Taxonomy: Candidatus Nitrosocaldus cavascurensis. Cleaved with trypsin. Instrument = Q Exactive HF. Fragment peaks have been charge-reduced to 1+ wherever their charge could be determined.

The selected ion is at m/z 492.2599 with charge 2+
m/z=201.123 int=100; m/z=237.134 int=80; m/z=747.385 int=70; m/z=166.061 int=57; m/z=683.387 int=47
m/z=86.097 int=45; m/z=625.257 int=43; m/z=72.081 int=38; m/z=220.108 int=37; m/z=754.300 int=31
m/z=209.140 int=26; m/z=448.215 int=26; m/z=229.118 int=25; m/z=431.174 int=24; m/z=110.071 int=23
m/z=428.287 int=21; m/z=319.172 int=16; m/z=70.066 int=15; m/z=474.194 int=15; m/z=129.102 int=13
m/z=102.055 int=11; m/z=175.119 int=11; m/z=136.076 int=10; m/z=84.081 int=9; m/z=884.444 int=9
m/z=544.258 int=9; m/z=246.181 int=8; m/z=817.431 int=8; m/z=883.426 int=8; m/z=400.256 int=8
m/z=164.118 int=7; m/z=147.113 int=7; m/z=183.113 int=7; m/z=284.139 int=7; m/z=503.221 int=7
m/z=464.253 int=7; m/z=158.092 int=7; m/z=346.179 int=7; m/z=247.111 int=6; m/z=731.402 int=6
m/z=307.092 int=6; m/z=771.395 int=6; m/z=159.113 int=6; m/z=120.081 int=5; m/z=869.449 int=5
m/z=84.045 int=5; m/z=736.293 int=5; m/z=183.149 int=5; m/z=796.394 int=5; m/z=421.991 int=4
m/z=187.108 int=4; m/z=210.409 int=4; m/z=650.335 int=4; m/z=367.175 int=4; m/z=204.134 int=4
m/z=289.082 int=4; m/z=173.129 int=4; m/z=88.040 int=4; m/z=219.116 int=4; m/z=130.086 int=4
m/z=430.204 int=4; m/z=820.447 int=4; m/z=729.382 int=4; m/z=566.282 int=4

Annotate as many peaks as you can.
y1 147.11
y2 204.13
y4 464.25
y5 650.34
y6 747.39
y7 884.44
b2 237.13
y1-H2O 129.10
y1-NH3 130.09
y2-NH3 187.11
y4-CH4SO 400.26
y6-CH4SO 683.39
y7-CH4SO 820.45
a2 209.14
PWM(ox) internal 431.17
PWM(ox)I internal 544.26
P immonium 70.07
V immonium 72.08
K-NH3 immonium 84.08
L/I immonium 86.10
H immonium 110.07

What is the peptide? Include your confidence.
#1 VHPWM(ox)IGK, very high

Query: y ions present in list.
y1, y2, y4, y5, y6 and y7.

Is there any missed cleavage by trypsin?
It has none.

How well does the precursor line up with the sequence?
Error in ppm: -0.6 (calculated m/z 492.2602).